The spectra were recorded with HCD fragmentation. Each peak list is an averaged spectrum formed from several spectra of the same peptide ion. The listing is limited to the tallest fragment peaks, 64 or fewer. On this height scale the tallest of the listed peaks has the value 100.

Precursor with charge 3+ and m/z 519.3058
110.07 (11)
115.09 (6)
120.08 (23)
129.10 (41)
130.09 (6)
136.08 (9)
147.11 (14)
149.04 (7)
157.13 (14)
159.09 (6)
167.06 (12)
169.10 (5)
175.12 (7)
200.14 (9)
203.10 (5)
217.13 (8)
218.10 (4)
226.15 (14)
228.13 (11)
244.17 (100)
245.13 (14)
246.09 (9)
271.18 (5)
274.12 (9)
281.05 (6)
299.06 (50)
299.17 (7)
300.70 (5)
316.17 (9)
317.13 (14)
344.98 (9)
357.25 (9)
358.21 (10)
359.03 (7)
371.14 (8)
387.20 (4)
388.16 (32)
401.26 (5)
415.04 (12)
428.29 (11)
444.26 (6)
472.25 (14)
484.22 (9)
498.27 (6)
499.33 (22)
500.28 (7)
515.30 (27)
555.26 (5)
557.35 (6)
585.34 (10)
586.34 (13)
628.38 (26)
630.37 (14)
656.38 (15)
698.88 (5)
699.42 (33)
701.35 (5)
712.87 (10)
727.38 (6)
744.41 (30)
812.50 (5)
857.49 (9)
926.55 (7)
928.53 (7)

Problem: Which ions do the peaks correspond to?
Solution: y1 147.11, y2 244.17, y3 357.25, y4 428.29, y5 499.33, y6 630.37, y7 744.41, y8 857.49, y9 928.53, b2 200.14, b3 271.18, b5 515.30, b6 628.38, b7 699.42, b8 812.50, b9 926.55, y1-H2O 129.10, y1-NH3 130.09, y2-H2O 226.15, y7-NH3 727.38, y11-NH3 2+ 586.34, b5-NH3 498.27, internal AP 169.10, internal PF-CO 217.13, internal NM-CO 218.10, internal LN 228.13, internal PF 245.13, internal NM 246.09, internal MAA 274.12, internal ALN 299.17, internal APF 316.17, internal NMA 317.13, internal PFI 358.21, internal MAAI 387.20, internal NMAA 388.16, internal KAPF 444.26, internal PFIALN 656.38, immonium F 120.08

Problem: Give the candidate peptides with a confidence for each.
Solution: AKAPFIALNMAAIPK
Probability correct: 99%

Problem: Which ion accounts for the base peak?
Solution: The peak at m/z 244.17 is the ion y2, which here means the last 2 residues (PK), charge 1+.

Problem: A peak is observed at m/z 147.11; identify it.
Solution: The ion at m/z 147.11 is y1, corresponding to the last residue (K), charge 1+.